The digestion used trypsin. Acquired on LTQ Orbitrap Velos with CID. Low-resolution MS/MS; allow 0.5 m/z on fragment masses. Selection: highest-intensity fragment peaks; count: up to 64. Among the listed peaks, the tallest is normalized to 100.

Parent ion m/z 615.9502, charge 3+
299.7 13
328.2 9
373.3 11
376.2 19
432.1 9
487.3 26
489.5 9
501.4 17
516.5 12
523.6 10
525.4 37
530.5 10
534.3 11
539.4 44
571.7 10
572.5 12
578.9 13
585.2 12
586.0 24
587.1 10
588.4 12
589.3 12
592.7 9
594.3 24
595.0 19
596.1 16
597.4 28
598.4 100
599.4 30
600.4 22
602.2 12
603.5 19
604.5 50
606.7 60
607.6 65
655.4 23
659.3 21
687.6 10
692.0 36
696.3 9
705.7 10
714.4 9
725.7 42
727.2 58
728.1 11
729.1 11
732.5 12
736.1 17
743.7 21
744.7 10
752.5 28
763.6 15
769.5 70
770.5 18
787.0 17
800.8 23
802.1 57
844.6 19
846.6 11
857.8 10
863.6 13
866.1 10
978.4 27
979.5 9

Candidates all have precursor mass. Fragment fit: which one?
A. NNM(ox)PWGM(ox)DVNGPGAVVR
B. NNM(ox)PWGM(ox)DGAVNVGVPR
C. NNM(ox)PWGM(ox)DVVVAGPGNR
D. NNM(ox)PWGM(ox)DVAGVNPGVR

Answer A: NNM(ox)PWGM(ox)DVNGPGAVVR.

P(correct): 99%
What each peak is: 598.4: y6 | 769.5: y8 | 539.4: b9^2+ | 599.4: y6 13C | 978.4: b8 | 594.3: y12^2+ | 655.4: y7 | 659.3: b5 | 376.2: b3 | 770.5: y8 13C | 501.4: y5 | 736.1: y14^2+ | 787.0: b15^2+ | 373.3: y3 | 687.6: y13^2+ | 979.5: b8 13C